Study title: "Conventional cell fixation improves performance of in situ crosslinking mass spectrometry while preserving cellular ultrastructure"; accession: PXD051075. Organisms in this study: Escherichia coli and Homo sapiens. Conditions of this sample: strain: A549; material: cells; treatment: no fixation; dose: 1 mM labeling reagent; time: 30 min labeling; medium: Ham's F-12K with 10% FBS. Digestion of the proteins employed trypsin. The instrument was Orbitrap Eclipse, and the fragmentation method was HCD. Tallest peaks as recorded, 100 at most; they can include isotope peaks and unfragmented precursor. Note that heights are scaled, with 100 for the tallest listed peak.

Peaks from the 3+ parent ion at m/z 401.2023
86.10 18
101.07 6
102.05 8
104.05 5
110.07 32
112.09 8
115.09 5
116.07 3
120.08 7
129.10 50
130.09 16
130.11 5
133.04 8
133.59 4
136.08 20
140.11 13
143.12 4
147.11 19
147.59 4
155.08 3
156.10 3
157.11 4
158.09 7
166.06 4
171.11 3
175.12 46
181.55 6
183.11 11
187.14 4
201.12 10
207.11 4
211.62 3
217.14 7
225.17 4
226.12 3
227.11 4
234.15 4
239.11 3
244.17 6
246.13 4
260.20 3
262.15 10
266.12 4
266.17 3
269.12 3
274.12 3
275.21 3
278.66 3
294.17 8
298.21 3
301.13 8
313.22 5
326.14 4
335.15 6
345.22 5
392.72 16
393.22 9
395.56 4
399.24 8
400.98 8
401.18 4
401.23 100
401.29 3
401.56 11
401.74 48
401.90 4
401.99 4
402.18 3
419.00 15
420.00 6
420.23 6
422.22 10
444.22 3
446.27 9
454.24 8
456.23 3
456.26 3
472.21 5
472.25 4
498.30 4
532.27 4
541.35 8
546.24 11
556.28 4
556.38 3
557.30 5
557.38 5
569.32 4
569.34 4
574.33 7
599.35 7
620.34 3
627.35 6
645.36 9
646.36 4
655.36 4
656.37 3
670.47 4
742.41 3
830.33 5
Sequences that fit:
1) RHQC[+57.0215]SIC[+57.0215]LK | 0.99
Chemical formula: C48H84N18O14S2 | Matched intensity: 24% | Cleavages seen: 7 of 8 | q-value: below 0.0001 | Protein match: Zinc finger protein 579 (ZNF579, Q8NAF0) | Species: Homo sapiens | Neutral mass: 1200.585 Da | Residues whose order the peaks leave open: R1-H2
Peak labels: 129.10 (y1-H2O) | 110.07 (imm H) | 147.11 (y1) | 86.10 (imm L/I) | 130.09 (y1-NH3) | 133.04 (imm C(cam)) | 112.09 (imm R-NH3) | 294.17 (b2) | 335.15 (b5++) | 101.07 (imm Q) | 420.23 (y3) | 130.11 (y1-H2O 13C) | 147.59 (b2++) | 326.14 (b5-H2O++) | 211.62 (b3++) | 260.20 (y2) | 266.17 (a2) | 620.34 (y5)